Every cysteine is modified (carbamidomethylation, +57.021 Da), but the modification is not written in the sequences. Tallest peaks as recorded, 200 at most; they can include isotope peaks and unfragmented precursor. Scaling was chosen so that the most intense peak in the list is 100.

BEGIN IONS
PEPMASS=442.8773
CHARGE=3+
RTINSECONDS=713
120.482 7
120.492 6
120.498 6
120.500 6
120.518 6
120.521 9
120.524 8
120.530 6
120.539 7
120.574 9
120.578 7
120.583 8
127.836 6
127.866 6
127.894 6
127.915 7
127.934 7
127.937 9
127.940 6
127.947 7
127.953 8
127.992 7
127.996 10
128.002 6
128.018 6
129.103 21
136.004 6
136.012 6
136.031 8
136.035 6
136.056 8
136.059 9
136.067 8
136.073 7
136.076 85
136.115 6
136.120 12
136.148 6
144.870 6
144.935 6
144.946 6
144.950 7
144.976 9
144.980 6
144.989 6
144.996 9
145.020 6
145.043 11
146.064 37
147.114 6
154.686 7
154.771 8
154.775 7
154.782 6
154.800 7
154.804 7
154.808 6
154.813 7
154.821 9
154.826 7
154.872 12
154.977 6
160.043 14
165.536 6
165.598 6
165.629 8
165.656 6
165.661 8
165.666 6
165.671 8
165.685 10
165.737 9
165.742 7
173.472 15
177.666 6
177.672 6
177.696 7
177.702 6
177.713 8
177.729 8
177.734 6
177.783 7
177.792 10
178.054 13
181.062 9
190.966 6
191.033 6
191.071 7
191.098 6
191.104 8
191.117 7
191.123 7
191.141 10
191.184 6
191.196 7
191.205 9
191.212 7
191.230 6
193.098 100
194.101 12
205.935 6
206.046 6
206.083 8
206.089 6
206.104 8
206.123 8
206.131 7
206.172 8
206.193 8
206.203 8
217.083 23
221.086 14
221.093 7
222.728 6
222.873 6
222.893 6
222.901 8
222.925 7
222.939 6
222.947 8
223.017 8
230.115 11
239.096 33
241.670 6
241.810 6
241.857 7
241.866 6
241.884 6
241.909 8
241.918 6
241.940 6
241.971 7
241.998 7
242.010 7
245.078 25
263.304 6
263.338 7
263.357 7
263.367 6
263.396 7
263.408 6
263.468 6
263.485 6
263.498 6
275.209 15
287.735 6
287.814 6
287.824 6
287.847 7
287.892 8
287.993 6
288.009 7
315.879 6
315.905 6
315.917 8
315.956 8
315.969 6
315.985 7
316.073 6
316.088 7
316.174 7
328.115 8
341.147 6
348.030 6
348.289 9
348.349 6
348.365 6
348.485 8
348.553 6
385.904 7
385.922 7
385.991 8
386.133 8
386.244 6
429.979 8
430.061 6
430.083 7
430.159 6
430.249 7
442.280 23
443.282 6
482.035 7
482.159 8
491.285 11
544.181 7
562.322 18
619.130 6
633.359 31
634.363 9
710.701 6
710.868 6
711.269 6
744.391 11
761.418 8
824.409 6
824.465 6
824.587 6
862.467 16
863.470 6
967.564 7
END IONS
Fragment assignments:
193.098 a2
136.076 immonium Y
633.359 y6
129.103 y1-H2O
562.322 y5
862.467 y8
275.209 y2
194.101 a2+i
491.285 y4
744.391 y7-NH3
230.115 internal AAS
634.363 y6+i
761.418 y7
221.093 b2
863.470 y8+i
386.244 y3-H2O
147.114 y1
Proposed sequence: GYDETQAASEKK
Probability correct: 99%
Modified residues: none
Chemical formula: C55H87N15O23
Calculated mass: 1325.6099 Da
Precursor mass error: +0.1 ppm
Precursor neutral mass: 1325.610 Da

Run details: The sample under study is from Candidatus Kuenenia stuttgartensis. Experimental condition: run type: fraction series; strain: CSTR1; material: cell extract; extract: size exclusion fraction F3 (0.5 mL); fraction: F3. Proteolytic enzyme: trypsin. The measurements used Orbitrap Fusion as the mass spectrometer and HCD for fragmentation.